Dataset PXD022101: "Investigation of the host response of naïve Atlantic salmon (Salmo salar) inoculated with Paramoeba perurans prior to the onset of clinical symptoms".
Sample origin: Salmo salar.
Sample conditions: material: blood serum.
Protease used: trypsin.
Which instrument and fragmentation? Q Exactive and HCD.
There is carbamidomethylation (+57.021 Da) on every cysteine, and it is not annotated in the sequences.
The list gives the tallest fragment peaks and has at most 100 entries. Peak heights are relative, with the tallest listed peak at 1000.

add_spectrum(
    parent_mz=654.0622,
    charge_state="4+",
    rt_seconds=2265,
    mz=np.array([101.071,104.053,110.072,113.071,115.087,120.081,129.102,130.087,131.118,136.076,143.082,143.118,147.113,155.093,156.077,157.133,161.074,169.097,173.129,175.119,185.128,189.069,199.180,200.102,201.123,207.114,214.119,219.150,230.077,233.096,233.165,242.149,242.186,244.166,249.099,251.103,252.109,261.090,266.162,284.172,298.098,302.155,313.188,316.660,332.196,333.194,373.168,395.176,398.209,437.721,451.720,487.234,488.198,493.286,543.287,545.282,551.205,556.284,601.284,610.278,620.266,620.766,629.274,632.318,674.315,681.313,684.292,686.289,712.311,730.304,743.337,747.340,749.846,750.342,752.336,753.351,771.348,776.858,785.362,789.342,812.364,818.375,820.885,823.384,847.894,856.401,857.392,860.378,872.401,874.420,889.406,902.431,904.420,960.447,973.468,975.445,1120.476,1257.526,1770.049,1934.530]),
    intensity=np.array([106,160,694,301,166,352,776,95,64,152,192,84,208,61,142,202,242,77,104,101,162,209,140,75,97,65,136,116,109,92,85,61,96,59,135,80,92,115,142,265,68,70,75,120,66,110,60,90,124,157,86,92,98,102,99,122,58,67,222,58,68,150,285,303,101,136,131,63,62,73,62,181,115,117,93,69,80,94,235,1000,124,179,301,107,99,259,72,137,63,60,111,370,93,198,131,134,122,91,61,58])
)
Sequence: GMLKDEDIAAALQHCAAADSFNHK (confidence 99%)
Modified residues: only the fixed ones
Elemental formula: C110H173N33O37S2
Calculated monoisotopic mass: 2612.2112 Da
Precursor mass error: +3.3 ppm
Matched intensity: 71%
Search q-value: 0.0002
Species: Salmo salar
Matched peaks: 101.071 = imm(Q) | 104.053 = imm(M) | 110.072 = imm(H) | 115.087 = internal AA-CO | 120.081 = imm(F) | 129.102 = y1-H2O | 130.087 = y1-NH3 | 143.082 = internal AA | 147.113 = y1 | 157.133 = internal IA-CO | 161.074 = a2 | 185.128 = internal IA | 189.069 = b2 | 207.114 = b4-NH3(2+) | 214.119 = internal AAA | 242.149 = internal LQ | 242.186 = internal LK | 252.109 = internal NH | 266.162 = y2-H2O | 284.172 = y2 | 298.098 = internal HC | 302.155 = b3 | 313.188 = internal ALQ | 316.660 = y5(2+) | 395.176 = b7(2+) | 398.209 = y3 | 451.720 = b8(2+) | 487.234 = b9(2+) | 488.198 = internal KDED | 545.282 = b5 | 620.266 = y11-H2O(2+) | 620.766 = y11-NH3(2+) | 629.274 = y11(2+) | 632.318 = y5 | 674.315 = b6 | 684.292 = y12-H2O(2+) | 730.304 = y6-NH3 | 747.340 = y6 | 749.846 = y13(2+) | 750.342 = y13(2+) iso1 | 771.348 = y21(3+) | 776.858 = y14-NH3(2+) | 785.362 = y14(2+) | 789.342 = b7 | 812.364 = y15-NH3(2+) | 818.375 = y7 | 820.885 = y15(2+) | 847.894 = y16-NH3(2+) | 856.401 = y16(2+) | 872.401 = y8-NH3 | 889.406 = y8 | 902.431 = b8 | 904.420 = y17-NH3(2+) | 960.447 = y9 | 973.468 = b9 | 1120.476 = y10 | 1257.526 = y11